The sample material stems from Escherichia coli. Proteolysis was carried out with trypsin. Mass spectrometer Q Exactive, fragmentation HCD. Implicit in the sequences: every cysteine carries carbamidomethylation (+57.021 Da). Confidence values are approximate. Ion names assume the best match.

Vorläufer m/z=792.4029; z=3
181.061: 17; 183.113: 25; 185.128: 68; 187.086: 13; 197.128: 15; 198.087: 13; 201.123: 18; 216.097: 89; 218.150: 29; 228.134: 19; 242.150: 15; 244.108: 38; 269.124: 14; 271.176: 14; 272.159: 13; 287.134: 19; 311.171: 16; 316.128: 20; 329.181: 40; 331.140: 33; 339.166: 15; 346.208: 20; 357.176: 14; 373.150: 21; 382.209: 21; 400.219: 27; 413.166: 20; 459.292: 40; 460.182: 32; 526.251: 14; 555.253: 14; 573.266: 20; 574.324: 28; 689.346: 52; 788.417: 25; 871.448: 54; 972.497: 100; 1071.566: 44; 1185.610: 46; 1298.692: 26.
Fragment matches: no ion series assigned
Candidates, best first: not identified
Observed mass: 2374.187 Da